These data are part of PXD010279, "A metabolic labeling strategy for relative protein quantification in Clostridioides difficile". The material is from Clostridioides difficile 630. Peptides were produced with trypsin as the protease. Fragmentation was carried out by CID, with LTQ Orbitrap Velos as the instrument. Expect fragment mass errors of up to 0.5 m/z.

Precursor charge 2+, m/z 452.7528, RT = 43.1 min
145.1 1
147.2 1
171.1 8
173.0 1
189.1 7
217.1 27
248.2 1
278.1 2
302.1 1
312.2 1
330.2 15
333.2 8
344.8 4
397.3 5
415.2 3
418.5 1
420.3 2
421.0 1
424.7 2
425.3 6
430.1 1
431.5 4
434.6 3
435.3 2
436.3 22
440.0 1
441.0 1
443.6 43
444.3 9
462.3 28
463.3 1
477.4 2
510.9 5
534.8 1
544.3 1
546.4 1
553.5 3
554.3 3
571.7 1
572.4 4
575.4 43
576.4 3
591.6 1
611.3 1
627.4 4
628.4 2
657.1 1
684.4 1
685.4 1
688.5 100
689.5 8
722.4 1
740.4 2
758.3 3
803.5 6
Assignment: TDLLESVK (very strong, 99%)
Chemical formula: C39H69N9O15
Theoretical neutral mass: 903.4913 Da
Mass error: -0.3 ppm
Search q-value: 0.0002
Protein's organism: Clostridioides difficile
Precursor neutral mass: 903.491 Da
Stretches of unproven order: S6-V7
Matched peaks: {"189.1": "a2", "217.1": "b2", "330.2": "b3", "333.2": "y3", "344.8": "y6²⁺", "415.2": "a4", "425.3": "b4-H2O", "443.6": "prec-H2O²⁺", "462.3": "y4", "463.3": "y4 M+1", "572.4": "b5", "575.4": "y5", "576.4": "y5 M+1", "688.5": "y6", "689.5": "y6 M+1", "758.3": "b7", "803.5": "y7"}